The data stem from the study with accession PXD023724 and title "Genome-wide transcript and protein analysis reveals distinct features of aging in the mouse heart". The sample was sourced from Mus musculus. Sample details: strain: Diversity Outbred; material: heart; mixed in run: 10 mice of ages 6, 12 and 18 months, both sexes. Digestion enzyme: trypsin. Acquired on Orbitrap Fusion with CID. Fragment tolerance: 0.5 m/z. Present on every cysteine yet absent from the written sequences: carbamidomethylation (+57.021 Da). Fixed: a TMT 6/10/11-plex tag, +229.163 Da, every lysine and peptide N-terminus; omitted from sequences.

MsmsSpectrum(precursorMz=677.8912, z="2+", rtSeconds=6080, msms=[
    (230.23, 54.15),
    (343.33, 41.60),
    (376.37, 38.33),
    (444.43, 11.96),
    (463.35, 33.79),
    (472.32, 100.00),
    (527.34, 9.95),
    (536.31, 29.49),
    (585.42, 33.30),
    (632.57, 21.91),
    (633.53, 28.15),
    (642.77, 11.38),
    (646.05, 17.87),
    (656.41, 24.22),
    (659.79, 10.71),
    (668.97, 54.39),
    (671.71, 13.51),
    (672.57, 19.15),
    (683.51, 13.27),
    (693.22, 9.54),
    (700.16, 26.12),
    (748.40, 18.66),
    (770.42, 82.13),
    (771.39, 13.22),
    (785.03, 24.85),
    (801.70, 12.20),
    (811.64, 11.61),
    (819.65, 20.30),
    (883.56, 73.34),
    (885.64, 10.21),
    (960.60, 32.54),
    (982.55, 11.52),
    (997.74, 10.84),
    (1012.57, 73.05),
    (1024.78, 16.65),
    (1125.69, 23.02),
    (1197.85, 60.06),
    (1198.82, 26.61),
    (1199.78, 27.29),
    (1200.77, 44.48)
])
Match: LELSFCK
Assignment confidence: very strong
PTMs: only the fixed ones; Molecular formula: C56[13C]8H105N11[15N]2O16S; Monoisotopic mass: 1353.7732 Da; Matched intensity: 50%; Bonds covered: 6 of 6; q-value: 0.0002; From protein: N-myc-interactor (Nmi, O35309); Protein positions: 178-184; Precursor neutral mass: 1353.768 Da; Residues the ladder does not order: none
What each peak is:
343.33,b1
376.37,y1
444.43,a2
472.32,b2
536.31,y2
585.42,b3
668.97,precursor-H2O 2+
672.57,b4
683.51,y3
770.42,y4
771.39,y4 isotope
819.65,b5
883.56,y5
1012.57,y6